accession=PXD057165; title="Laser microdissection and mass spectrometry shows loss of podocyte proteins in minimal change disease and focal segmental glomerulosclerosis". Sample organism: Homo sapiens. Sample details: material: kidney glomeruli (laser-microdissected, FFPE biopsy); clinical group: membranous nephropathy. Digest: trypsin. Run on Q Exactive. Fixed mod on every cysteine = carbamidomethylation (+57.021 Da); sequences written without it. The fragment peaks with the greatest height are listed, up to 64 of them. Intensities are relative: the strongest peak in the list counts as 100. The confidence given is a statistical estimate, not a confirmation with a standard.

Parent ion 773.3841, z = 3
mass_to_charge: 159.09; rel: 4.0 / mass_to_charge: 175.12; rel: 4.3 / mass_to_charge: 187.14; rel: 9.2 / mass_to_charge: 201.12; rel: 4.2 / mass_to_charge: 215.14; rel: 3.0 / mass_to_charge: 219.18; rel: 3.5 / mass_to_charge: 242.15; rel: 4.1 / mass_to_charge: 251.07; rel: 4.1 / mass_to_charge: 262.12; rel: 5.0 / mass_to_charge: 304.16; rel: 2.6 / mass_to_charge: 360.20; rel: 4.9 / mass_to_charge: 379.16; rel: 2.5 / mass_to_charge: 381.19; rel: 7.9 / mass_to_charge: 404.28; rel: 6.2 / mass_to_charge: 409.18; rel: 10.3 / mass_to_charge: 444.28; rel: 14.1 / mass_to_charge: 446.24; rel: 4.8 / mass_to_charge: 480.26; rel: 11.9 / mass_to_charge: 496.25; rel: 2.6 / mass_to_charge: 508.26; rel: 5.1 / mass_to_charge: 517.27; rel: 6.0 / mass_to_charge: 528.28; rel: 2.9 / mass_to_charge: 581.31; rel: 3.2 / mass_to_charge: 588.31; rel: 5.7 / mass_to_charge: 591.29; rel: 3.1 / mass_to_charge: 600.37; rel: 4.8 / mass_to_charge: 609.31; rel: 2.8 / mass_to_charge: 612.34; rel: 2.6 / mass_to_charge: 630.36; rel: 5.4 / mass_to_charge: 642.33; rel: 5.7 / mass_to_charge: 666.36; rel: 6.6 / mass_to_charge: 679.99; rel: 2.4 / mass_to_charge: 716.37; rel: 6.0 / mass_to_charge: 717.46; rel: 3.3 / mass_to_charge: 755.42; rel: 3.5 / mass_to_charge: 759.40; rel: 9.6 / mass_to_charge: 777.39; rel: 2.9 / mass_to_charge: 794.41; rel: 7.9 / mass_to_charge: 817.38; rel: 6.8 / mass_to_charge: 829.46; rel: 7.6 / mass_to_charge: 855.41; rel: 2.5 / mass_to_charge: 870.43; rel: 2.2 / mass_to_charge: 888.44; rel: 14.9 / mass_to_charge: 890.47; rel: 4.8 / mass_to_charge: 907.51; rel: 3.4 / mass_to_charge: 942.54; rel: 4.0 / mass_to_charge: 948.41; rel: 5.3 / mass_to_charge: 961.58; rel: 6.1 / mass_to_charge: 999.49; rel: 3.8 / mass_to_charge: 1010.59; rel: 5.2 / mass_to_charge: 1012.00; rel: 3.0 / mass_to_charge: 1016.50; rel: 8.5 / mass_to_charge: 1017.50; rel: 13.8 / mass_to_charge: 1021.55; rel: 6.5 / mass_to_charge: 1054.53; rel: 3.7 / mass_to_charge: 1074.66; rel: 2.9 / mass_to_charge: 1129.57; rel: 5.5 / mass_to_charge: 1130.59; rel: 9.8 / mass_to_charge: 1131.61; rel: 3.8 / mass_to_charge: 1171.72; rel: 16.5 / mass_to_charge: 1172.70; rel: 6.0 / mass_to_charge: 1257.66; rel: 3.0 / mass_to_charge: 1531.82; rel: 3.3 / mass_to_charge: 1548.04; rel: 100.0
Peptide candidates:
1. (fo)-LKSMEAEMIQLQEELAAAER (prob. 0.55)
2. LK(fo)SMEAEMIQLQEELAAAER (prob. 0.25)
3. LKS(fo)MEAEMIQLQEELAAAER (prob. 0.05)
The fragments leave the site open.
Source protein: Myosin-9 (MYH9, P35579)
Taxon: Homo sapiens
Identified fragments for the leading candidate:
ion	m/z
y(1)	175.12
y(2)	304.16
y(4)	446.24
y(5)	517.27
y(6)	630.36
y(7)	759.40
y(8)	888.44
y(9)	1016.50
y(10)	1129.57
y(11)	1257.66
b(7)	817.38
b(7)(2+)	409.18
b(8)	948.41
y(6)-H2O	612.34
y(8)-H2O	870.43
y(9)-NH3	999.49